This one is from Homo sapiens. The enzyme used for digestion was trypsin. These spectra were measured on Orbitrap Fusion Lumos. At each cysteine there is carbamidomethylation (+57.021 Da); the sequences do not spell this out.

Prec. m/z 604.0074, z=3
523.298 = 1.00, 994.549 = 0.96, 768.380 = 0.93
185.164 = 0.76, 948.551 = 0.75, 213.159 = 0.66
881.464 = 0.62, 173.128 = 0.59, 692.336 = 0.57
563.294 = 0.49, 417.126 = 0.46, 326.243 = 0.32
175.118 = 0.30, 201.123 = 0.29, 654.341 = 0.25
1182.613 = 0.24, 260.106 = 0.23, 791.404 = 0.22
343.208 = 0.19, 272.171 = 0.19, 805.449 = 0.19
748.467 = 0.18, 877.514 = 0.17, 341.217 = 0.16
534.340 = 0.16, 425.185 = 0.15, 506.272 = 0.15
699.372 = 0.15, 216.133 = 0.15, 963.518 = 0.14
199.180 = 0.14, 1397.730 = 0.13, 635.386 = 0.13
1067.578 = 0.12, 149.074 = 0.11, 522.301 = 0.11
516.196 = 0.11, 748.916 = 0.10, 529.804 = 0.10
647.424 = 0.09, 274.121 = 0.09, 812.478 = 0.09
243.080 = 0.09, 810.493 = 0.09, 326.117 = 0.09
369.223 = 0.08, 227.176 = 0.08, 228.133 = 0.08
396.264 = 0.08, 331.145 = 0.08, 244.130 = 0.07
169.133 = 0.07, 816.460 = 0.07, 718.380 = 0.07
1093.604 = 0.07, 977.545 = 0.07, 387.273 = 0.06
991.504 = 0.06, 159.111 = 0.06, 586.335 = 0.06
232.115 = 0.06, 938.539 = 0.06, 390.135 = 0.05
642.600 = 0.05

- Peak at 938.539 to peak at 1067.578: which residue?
  A gap of 129.039 fits glutamate (E), residue mass 129.043.

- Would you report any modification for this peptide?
  No, none to report.

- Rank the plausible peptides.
  TVIVSKDEQYLFLVR (confidence 0.99)

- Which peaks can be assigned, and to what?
  173.128 a_2, 175.118 y_1, 201.123 b_2, 387.273 y_3, 534.340 y_4, 647.424 y_5, 699.372 y_11²⁺, 748.916 y_12²⁺, 805.449 y_13²⁺, 810.493 y_6, 938.539 y_7, 1067.578 y_8, 1182.613 y_9, 1397.730 y_11
Probably co-isolated: LVLLNMPGPPR [z=2] - 213.159 b_2, 272.171 y_2, 326.243 b_3, 369.223 y_3, 523.298 y_5, 654.341 y_6, 768.380 y_7, 881.464 y_8, 994.549 y_9